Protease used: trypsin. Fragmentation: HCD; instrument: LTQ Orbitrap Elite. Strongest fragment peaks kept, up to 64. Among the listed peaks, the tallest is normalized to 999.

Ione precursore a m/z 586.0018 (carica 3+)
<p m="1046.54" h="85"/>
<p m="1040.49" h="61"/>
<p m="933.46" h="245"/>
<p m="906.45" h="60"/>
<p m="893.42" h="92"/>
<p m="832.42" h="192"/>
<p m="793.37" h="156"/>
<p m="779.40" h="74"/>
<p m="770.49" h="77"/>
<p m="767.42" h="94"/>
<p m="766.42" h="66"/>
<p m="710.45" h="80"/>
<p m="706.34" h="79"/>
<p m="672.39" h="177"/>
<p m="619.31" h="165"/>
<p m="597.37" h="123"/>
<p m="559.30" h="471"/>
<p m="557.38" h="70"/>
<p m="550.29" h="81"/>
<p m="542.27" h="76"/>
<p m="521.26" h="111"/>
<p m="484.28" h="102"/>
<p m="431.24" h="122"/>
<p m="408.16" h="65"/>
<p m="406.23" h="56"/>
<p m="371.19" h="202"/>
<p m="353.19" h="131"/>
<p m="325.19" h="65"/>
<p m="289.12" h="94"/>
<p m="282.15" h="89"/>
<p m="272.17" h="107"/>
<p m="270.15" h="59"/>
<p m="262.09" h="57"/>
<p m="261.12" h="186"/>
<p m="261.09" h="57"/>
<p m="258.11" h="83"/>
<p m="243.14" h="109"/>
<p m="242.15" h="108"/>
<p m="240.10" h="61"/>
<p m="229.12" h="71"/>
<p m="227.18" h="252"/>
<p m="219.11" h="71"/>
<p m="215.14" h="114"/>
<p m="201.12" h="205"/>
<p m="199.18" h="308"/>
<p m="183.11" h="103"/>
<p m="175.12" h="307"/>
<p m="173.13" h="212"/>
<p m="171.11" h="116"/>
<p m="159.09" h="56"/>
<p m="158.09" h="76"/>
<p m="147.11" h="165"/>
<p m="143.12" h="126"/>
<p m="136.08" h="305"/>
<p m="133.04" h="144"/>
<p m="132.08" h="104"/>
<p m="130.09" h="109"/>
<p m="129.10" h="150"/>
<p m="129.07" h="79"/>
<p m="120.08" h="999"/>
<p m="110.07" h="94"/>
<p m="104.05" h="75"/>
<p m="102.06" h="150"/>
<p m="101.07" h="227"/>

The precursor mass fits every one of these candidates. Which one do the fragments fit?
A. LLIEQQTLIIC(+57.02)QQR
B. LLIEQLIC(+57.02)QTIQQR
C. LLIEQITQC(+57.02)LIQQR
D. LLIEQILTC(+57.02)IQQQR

The answer is D, LLIEQILTC(+57.02)IQQQR.

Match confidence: near certain
Marked peaks:
y4	559.30
a2	199.18
y1	175.12
b2	227.18
y7	933.46
imm Q	101.07
internal-IEQ	371.19
y6	832.42
y5	672.39
imm E	102.06
imm C(cam)	133.04
internal-IEQ-H2O	353.19
b5	597.37
y3	431.24
internal-LIEQ	484.28
b6	710.45
y1-NH3	158.09
y4-NH3	542.27